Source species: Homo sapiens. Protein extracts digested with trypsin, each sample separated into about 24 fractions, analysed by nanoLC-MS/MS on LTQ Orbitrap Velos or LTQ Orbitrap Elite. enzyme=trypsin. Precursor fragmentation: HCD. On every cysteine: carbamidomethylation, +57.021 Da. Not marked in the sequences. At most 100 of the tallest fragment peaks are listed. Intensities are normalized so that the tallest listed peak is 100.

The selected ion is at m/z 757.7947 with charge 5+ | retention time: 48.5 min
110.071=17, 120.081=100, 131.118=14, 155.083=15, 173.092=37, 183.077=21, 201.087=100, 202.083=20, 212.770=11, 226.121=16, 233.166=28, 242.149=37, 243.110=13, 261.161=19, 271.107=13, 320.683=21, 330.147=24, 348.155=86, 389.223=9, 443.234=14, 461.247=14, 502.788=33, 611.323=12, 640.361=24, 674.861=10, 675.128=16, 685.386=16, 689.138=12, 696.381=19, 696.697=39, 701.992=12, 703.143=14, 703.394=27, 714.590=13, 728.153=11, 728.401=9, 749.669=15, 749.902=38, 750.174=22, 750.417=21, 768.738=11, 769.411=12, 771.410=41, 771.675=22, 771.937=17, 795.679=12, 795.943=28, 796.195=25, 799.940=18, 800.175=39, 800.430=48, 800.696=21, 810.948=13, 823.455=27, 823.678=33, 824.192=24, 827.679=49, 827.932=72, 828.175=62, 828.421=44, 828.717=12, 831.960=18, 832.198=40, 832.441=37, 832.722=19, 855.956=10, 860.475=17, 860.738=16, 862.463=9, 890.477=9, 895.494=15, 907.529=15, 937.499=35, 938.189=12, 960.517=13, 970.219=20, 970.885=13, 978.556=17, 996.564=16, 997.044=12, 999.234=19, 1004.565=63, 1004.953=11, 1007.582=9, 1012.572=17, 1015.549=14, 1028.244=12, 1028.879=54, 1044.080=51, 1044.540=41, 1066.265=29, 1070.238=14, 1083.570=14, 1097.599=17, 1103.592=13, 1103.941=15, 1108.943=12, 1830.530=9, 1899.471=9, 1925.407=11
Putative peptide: EAFLQNSSVLDRLPQPAESSTHM(+15.99)LLPGPLHSLQR
ID confidence: 60%
Lower-ranked matches: none of these [40%]
Neutral mass: 3783.937 Da
Marked peaks: y5 at 640.361 | y5^2 at 320.683 | y8 at 907.529 | y9 at 1004.565 | y9^2 at 502.788 | y16^2 at 895.494 | y21^3 at 771.410 | b2 at 201.087 | b3 at 348.155 | b4 at 461.247 | y8-NH3 at 890.477 | y14-NH3^2 at 799.940 | b2-H2O at 183.077 | b3-H2O at 330.147 | b4-H2O at 443.234 | b13-H2O^2 at 728.401 | a2 at 173.092 | int FLQ at 389.223 | immonium H at 110.071 | immonium F at 120.081